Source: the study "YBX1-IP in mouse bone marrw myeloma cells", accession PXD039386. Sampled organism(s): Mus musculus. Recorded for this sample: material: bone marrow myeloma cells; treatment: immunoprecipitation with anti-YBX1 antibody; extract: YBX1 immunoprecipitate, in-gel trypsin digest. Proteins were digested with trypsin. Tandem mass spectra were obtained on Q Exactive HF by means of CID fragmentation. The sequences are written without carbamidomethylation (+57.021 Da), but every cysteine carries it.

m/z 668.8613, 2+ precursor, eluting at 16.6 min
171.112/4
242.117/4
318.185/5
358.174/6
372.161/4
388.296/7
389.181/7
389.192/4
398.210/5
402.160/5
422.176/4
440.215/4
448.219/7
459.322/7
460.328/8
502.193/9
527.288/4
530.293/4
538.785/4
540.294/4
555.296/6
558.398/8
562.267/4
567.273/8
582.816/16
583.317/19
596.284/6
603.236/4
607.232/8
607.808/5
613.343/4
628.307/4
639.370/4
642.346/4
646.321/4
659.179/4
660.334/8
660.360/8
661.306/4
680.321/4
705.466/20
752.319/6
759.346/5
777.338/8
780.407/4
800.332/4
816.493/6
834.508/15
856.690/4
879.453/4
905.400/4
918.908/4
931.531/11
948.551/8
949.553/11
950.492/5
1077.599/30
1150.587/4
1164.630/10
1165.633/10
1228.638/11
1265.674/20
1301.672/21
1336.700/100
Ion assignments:
388.296 → y3
558.398 → y5
705.466 → y6
834.508 → y7
948.551 → y8
1077.599 → y9
1164.630 → y10
582.816 → y10^2
1265.674 → y11
816.493 → y7-H2O
931.531 → y8-NH3
530.293 → y9-H2O^2
242.117 → b3-H2O
583.317 → y10^2 M+1
1165.633 → y10 M+1
First choice: ATSENEFVALKK (99%)
Modified residues: none | Mass error: +3.5 ppm | Backbone bonds with an ion: 8 of 11 | From protein: Keratin, type II cuticular 87 (Krt87, Q6IMF0) | Species: Mus musculus | Precursor neutral mass: 1335.708 Da | Residues the ladder does not order: V8-A9, L10-K12